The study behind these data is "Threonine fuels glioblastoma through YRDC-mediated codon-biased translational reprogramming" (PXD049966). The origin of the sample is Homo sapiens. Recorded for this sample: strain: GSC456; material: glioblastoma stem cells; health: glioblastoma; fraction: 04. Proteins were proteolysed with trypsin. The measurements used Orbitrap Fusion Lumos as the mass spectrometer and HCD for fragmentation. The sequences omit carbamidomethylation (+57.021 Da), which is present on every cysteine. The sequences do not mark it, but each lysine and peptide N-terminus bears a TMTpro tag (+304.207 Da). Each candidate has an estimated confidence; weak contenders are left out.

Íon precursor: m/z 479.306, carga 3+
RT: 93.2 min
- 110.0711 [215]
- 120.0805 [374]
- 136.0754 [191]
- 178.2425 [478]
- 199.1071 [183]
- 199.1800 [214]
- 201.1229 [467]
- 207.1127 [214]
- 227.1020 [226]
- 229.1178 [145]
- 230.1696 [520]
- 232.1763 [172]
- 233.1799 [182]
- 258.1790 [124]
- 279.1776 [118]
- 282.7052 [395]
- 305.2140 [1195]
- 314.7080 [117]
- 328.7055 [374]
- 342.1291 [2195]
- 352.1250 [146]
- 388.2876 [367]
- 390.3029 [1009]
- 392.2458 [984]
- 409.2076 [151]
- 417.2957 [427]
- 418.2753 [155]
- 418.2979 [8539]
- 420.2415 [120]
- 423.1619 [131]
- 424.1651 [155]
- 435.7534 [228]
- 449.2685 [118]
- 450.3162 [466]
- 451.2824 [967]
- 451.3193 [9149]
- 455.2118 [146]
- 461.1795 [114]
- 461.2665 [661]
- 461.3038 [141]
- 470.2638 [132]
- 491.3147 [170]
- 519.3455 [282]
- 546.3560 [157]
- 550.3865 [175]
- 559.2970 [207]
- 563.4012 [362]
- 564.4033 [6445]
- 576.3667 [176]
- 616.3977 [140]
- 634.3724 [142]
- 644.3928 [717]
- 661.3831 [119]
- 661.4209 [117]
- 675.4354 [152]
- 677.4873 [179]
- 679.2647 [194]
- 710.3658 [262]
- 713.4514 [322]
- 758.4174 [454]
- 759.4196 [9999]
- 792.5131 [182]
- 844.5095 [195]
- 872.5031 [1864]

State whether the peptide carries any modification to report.
No, none to report.

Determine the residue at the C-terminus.
K (lysine).

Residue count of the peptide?
7 residues in total.

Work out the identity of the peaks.
ion	m/z
y(1)	451.3193
y(2)	564.4033
y(2)(2+)	282.7052
y(3)	677.4873
y(4)	792.5131
b(1)	418.2979
b(3)	644.3928
b(4)	759.4196
b(5)	872.5031
a(1)	390.3029
a(3)	616.3977
a(5)	844.5095
int PE-CO	199.1071
int DI-CO	201.1229
int PE	227.1020
int DI	229.1178
int PED	342.1291
int PEDI	455.2118
whole tag	305.2140

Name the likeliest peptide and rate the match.
IPEDILK 95%

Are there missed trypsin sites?
Missed cleavages: none.

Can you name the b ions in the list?
b1, b3, b4 and b5.